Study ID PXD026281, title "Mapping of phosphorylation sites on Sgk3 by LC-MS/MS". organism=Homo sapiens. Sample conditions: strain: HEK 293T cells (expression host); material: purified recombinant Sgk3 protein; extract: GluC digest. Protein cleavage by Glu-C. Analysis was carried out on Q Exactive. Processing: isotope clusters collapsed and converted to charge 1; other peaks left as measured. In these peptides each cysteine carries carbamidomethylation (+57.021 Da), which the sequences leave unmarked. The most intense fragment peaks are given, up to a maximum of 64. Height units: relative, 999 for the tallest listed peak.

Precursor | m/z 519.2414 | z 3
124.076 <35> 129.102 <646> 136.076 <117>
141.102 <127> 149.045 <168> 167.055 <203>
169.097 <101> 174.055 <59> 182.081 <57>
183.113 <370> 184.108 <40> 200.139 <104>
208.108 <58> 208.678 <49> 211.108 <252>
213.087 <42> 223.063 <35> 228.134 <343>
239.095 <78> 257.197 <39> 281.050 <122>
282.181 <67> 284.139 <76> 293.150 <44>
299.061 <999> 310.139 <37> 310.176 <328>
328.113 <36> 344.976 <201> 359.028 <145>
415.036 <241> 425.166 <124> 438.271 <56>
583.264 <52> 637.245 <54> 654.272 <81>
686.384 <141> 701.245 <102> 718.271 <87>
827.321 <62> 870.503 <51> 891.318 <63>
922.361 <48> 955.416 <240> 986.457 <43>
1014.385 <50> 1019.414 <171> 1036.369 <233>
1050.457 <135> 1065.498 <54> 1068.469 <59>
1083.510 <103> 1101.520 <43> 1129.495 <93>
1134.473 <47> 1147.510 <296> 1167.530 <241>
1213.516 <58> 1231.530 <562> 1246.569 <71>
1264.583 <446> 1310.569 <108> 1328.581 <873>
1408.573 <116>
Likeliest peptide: INPPDDM[+15.9949]EW[+3.9949]KKY [85%]
PTMs: oxidation on M7 and oxidation to kynurenine on W9
Molecular formula: C69H102N16O23S
Monoisotopic mass: 1554.7024 Da
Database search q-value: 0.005
From protein: Protein SGT1 homolog (SUGT1, Q9Y2Z0)
Position in protein: 354-365
Precursor neutral mass: 1554.702 Da
What each peak is: 182.08 (y1+); 310.18 (y2+); 438.27 (y3+); 1134.47 (y8+); 1231.53 (y9+); 1328.58 (y10+); 228.13 (b2+); 293.15 (y2-NH3+); 1167.53 (y9-CH4SO+); 1213.52 (y9-H2O+); 1264.58 (y10-CH4SO+); 1310.57 (y10-H2O+); 211.11 (b2-NH3+); 200.14 (a2+); 310.14 (int PPD); 328.11 (int PDD); 425.17 (int PPDD); 701.25 (int PPDDM[+15.9949]E); 136.08 (imm. Y)